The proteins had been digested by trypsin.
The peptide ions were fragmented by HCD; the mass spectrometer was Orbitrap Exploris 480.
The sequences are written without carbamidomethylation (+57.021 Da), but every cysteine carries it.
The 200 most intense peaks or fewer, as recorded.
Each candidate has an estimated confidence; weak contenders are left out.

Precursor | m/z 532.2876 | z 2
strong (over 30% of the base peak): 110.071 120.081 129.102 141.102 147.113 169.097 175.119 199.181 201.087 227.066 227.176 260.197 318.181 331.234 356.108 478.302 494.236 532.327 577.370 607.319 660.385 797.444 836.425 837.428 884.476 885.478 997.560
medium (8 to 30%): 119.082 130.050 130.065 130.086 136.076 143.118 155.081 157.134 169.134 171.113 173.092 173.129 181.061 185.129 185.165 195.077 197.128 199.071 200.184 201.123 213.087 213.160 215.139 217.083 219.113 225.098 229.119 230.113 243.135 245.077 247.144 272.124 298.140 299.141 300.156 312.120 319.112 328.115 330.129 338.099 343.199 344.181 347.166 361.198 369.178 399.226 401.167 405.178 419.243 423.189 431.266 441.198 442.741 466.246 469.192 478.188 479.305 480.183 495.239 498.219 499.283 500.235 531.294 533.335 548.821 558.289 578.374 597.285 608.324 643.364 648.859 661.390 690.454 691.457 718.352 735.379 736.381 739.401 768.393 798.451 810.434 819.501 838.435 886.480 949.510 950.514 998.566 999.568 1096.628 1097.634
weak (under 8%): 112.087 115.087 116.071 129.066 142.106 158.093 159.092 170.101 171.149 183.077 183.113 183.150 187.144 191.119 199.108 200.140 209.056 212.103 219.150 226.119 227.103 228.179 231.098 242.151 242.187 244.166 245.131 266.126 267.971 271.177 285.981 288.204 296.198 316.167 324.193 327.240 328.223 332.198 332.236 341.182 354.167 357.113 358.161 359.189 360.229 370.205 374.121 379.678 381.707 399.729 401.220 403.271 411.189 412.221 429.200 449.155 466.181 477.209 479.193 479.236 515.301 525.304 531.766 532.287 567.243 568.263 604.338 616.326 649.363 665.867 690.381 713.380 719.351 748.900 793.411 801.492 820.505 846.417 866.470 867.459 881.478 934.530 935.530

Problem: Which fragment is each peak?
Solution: 147.113 = y(1), 260.197 = y(2), 331.234 = y(3), 478.302 = y(4), 577.370 = y(5), 690.454 = y(6), 819.501 = y(7), 934.530 = y(8), 245.077 = b(2), 374.121 = b(3), 129.102 = y(1)-18, 130.086 = y(1)-17, 242.187 = y(2)-18, 801.492 = y(7)-18, 227.066 = b(2)-18, 356.108 = b(3)-18, 469.192 = b(4)-18, 568.263 = b(5)-18, 217.083 = a(2), 532.287 = prec^2, 318.181 = internal VFA, 332.198 = internal FAL, 358.161 = internal DEL, 360.229 = internal LVF, 431.266 = internal LVFA, 120.081 = imm F, 332.236 = y(3) 13C, 357.113 = b(3)-18 13C, 479.305 = y(4) 13C, 578.374 = y(5) 13C, 691.457 = y(6) 13C, 820.505 = y(7) 13C, 935.530 = y(8) 13C

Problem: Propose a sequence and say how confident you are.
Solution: {"EDELVFALK": 0.99}
Apparently also in the isolation window: LLTQLFGDR (2+), giving 175.119 = y(1), 227.176 = b(2), 328.223 = b(3), 347.166 = y(3), 494.236 = y(4), 607.319 = y(5), 735.379 = y(6), 836.425 = y(7), 949.510 = y(8)